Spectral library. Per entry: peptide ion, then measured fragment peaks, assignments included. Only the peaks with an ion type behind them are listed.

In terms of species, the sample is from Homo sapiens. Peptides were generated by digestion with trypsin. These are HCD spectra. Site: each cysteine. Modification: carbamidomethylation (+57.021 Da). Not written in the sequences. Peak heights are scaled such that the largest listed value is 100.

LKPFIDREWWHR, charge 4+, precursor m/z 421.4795
120.081 ... 13 imm(F) / 158.093 ... 3 y1-NH3 / 159.092 ... 6 imm(W) / 175.120 ... 27 y1 / 217.134 ... 28 internal-PF-CO /
225.160 ... 2 b2-NH3 / 242.187 ... 4 b2 / 245.130 ... 10 internal-PF / 295.151 ... 1 y2-NH3 / 312.179 ... 9 y2 /
476.734 ... 4 y6-NH3^2+ / 481.244 ... 34 y10^3+ / 485.245 ... 17 y6^2+ / 498.255 ... 6 y3 / 523.946 ... 1 y11^3+ /
534.248 ... 1 y7-NH3^2+ / 542.759 ... 15 y7^2+ / 590.793 ... 3 y8-NH3^2+ / 591.291 ... 4 y8-NH3^2+ 13C / 599.300 ... 63 y8^2+ /
663.830 ... 3 y9-H2O^2+ / 664.321 ... 7 y9-NH3^2+ / 672.835 ... 100 y9^2+ / 684.339 ... 5 y4 / 712.853 ... 1 y10-NH3^2+ /
721.361 ... 11 y10^2+ / 813.383 ... 3 y5 / 1067.481 ... 1 y7-NH3
Probability correct: 99%

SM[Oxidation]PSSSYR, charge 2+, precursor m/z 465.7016
157.097 ... 1 internal-PS-CO / 171.076 ... 3 b2-CH4SO / 175.119 ... 4 y1 / 185.092 ... 1 internal-PS / 235.074 ... 14 b2 /
348.667 ... 8 y6^2+ / 425.213 ... 1 y3 / 433.703 ... 4 p-CH4SO^2+ / 494.234 ... 1 y4-H2O / 512.245 ... 7 y4 /
599.277 ... 9 y5 / 678.317 ... 7 y6-H2O / 679.304 ... 5 y6-NH3 / 696.329 ... 100 y6
Probability correct: 99%

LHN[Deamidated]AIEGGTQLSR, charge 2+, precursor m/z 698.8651
101.072 ... 3 imm(Q) / 110.072 ... 35 imm(H) / 158.093 ... 2 y1-NH3 / 175.119 ... 11 y1 / 187.072 ... 1 internal-N[Deamidated]A /
223.156 ... 24 a2 / 251.151 ... 100 b2 / 253.093 ... 17 internal-HN[Deamidated] / 262.151 ... 6 y2 / 324.131 ... 6 internal-HN[Deamidated]A /
348.167 ... 7 b3-H2O / 366.178 ... 37 b3 / 375.237 ... 1 y3 / 409.220 ... 3 a4 / 437.216 ... 32 b4 /
503.298 ... 1 y4 / 522.306 ... 6 a5 / 550.299 ... 16 b5 / 633.312 ... 5 y12-H2O^2+ / 642.322 ... 37 y12^2+ /
661.362 ... 8 y6 / 679.342 ... 7 b6 / 689.857 ... 8 p-H2O^2+ / 718.386 ... 40 y7 / 736.366 ... 3 b7 /
829.418 ... 4 y8-H2O / 847.429 ... 57 y8 / 960.513 ... 31 y9 / 1031.551 ... 35 y10 / 1128.562 ... 1 y11-H2O /
1129.550 ... 3 y11-NH3 / 1146.578 ... 88 y11
Probability correct: 99%

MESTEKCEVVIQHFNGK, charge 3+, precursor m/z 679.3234
101.072 ... 32 imm(Q) / 102.056 ... 13 imm(E) / 104.053 ... 51 imm(M) / 110.072 ... 84 imm(H) / 120.081 ... 84 imm(F) /
129.103 ... 100 y1-H2O / 130.087 ... 14 y1-NH3 / 147.113 ... 32 y1 / 204.135 ... 15 y2 / 233.096 ... 71 a2 /
233.128 ... 11 y4^2+ / 261.091 ... 42 b2 / 448.216 ... 19 y4-NH3 / 465.247 ... 49 y4 / 577.301 ... 15 y10-NH3^2+ /
585.275 ... 13 y5-NH3 / 602.307 ... 44 y5 / 713.338 ... 32 y6-NH3 / 730.370 ... 37 y6 / 843.450 ... 46 y7 /
888.442 ... 19 y15^2+ / 888.948 ... 30 y15^2+ 13C / 995.382 ... 19 b8 / 1094.455 ... 19 b9
Probability correct: 99%